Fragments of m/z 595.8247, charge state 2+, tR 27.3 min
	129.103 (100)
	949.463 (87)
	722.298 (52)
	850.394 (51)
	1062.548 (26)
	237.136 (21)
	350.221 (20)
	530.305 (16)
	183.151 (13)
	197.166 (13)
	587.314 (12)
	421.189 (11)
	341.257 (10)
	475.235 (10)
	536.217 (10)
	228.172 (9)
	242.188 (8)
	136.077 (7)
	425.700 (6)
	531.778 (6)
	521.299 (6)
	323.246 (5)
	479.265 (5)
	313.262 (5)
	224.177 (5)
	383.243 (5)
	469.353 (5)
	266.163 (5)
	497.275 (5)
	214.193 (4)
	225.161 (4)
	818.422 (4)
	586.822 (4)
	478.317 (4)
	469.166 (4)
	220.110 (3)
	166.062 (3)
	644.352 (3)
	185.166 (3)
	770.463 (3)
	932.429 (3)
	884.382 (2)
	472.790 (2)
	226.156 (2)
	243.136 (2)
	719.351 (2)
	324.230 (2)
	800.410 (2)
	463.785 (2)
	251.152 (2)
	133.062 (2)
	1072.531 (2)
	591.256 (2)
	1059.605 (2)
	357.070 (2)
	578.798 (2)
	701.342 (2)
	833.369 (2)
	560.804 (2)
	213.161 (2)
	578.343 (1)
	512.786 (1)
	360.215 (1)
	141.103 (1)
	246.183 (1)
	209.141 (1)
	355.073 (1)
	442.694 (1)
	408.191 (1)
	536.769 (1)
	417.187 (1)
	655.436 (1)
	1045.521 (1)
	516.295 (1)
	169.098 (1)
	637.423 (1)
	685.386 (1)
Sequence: KIVKWDRDM, probability 0.99
Modified residues: none | Calculated mass: 1189.6278 Da | Backbone bonds with an ion: 8 of 8 | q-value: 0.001 | Protein match: Beta-2-microglobulin (B2M, P61769) | Taxon: Homo sapiens | Order taken from the database: none
Fragment matches:
- internal IV-CO, 185.17
- internal IV, 213.16
- a2, 214.19
- b2-H2O, 224.18
- b2-NH3, 225.16
- internal VK, 228.17
- b2, 242.19
- a3, 313.26
- b3-H2O, 323.25
- b3-NH3, 324.23
- b3, 341.26
- y6-NH3^2+, 417.19
- y3, 421.19
- y6^2+, 425.70
- b7^2+, 463.79
- b4, 469.35
- y7^2+, 475.24
- b8-NH3^2+, 512.79
- b8^2+, 521.30
- y8^2+, 531.78
- y4, 536.22
- p-H2O^2+, 586.82
- p-NH3^2+, 587.31
- b5-H2O, 637.42
- b5, 655.44
- y5, 722.30
- b6, 770.46
- y6-NH3, 833.37
- y6, 850.39
- y7-NH3, 932.43
- y7, 949.46
- y8-NH3, 1045.52
- y8, 1062.55

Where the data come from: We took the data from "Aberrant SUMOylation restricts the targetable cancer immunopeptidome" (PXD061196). Sample species: Homo sapiens. Sample conditions: strain: Karpas-1106P; material: cells (cell line); health: primary mediastinal large B-cell lymphoma; extract: HLA class-I bound peptides (W6/32 immunopurification). There was no protease digestion in this experiment. Mass spectrometer: Q Exactive. Fragmentation method: HCD.